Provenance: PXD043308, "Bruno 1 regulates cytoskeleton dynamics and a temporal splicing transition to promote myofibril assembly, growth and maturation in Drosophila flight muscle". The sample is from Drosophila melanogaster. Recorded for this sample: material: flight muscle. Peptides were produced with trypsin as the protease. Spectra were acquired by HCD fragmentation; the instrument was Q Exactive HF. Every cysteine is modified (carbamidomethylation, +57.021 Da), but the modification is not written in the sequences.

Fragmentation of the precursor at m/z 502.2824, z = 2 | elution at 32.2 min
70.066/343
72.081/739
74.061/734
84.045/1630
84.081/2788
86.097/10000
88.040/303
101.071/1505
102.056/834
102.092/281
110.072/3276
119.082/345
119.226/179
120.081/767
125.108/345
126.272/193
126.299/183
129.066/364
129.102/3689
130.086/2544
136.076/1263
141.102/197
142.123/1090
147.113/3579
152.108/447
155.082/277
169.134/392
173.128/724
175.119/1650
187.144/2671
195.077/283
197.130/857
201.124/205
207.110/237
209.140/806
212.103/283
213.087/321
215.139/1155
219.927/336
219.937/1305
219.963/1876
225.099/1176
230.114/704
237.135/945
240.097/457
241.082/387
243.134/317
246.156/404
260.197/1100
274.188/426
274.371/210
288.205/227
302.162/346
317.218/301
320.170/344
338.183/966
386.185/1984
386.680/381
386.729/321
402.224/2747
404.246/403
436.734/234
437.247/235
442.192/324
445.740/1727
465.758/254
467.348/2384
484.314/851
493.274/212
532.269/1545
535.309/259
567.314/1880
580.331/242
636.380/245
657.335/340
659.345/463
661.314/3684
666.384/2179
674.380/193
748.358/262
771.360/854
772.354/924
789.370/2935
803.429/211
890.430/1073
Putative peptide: LSHVYSGLK
How sure: 0.99
Formula: C46H74N12O13 | Monoisotopic mass: 1002.5498 Da | Share of listed intensity explained: 46% | Cleavages seen: 8 of 8 | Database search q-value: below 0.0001 | Source protein: GH25853p (Dmel\CG10132, Q9VIU8) | Position in protein: 376-384 | Neutral mass: 1002.550 Da | Order taken from the database: none
Ion assignments: y1 (147.113), y2 (260.197), y3 (317.218), y4 (404.246), y5 (567.314), y6 (666.384), y7++ (402.224), y8++ (445.740), b2 (201.124), b3 (338.183), b4 (437.247), y1-H2O (129.102), y1-NH3 (130.086), y8-H2O++ (436.734), b3-H2O (320.170), a2 (173.128), parent-H2O++ (493.274), imm V (72.081), imm K-NH3 (84.081), imm L/I (86.097), imm H (110.072), imm Y (136.076)